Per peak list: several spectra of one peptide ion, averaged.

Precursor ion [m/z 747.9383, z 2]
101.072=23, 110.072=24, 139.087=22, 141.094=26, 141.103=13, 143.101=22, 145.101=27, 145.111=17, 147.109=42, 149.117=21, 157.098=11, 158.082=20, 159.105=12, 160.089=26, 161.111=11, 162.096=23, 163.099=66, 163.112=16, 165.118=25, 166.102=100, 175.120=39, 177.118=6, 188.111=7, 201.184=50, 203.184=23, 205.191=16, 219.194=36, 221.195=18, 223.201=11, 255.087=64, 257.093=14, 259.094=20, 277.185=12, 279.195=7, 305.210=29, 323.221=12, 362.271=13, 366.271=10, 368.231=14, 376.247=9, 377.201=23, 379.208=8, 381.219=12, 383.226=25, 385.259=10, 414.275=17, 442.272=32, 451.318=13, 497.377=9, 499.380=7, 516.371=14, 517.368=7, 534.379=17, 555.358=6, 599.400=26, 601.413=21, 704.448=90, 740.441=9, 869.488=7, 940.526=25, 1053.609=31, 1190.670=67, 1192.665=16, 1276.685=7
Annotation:
imm(Q): 101.072
imm(H): 110.072
y1: 175.120
whole tag: 305.210
y3-NH3: 368.231
y3: 385.259
a1: 414.275
b1: 442.272
b2: 555.358
y6: 740.441
y7: 869.488
y8: 940.526
y9: 1053.609
First choice: [iTRAQ8plex]-HLAEQVQPLR
Estimated confidence: high, 99%
Alternative assignments: n/a
Formula: C59[13C]7H111N20[15N]O18; Calculated monoisotopic mass: 1493.8621 Da; Intensity explained: 18%; Bond coverage: 6 of 9; From protein: Chromosome partition protein MukB (mukB, P22523); Stretches of unproven order: Q5-Q7, P8-L9

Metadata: The sample was obtained from Escherichia coli. The data were collected using HCD fragmentation.